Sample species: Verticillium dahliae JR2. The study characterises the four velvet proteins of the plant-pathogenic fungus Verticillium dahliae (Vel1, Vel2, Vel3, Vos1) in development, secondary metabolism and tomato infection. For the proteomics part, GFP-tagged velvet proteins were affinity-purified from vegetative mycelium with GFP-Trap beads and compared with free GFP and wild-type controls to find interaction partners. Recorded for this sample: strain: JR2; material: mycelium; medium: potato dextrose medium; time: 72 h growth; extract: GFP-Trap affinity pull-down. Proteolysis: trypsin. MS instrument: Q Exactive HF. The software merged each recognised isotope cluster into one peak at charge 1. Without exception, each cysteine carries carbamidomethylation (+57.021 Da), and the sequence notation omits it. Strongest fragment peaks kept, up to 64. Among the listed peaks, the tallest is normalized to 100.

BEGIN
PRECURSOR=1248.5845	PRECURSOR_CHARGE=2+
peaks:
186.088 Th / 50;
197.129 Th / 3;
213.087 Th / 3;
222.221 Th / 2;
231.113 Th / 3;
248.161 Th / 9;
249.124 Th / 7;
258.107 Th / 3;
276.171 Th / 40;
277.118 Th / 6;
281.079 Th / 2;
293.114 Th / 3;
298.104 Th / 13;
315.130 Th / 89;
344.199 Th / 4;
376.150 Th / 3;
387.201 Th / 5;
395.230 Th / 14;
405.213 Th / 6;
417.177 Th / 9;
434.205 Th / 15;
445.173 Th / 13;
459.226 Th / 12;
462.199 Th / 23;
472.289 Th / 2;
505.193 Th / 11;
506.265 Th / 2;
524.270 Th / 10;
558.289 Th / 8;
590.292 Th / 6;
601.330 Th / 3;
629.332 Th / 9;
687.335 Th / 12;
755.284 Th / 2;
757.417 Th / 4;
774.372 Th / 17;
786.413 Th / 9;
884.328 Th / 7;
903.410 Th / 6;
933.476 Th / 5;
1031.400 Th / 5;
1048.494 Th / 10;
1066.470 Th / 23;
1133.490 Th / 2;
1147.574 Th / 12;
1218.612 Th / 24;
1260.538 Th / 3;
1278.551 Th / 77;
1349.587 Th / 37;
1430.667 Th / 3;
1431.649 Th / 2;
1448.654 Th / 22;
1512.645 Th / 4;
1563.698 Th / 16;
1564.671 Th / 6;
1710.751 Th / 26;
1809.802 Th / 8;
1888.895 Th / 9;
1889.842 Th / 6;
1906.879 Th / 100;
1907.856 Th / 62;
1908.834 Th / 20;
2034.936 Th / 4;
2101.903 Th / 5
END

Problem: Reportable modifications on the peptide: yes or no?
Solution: Modifications to report: none.

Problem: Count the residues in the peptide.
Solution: 21 residues long.

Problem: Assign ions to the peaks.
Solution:
248.16,y2
395.23,y3
524.27,y4
774.37,y6
903.41,y7
1066.47,y8
1278.55,y10
1349.59,y11
1448.65,y12
1563.70,y13
1710.75,y14
1906.88,y16
2034.94,y17
186.09,b2
315.13,b3
462.20,b4
590.29,b5
687.34,b6
786.41,b7
933.48,b8
1048.49,b9
1147.57,b10
1218.61,b11
1430.67,b13
1809.80,b16
2101.90,b18
506.27,y4-H2O
1260.54,y10-H2O
1431.65,y12-NH3
1888.90,y16-H2O
1889.84,y16-NH3
298.10,b3-NH3
445.17,b4-NH3
434.21,a4
197.13,internal PV
213.09,internal PD
231.11,internal FT-H2O
249.12,internal FT
258.11,internal QE
276.17,internal FK
277.12,internal EF
293.11,internal YE
344.20,internal PVF
376.15,internal PDY
387.20,internal EFK-H2O
405.21,internal EFK
459.23,internal PVFD
472.29,internal FKPV
505.19,internal PDYE
558.29,internal PVFDV
629.33,internal PVFDVA
755.28,internal PDYESY

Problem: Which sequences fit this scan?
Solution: GQEFKPVFDVAPDYESYEFTK
Certainty: 99%

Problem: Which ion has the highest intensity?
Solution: mz=1906.879; ion=y16; description=the last 16 residues (PVFDVAPDYESYEFTK), charge 1+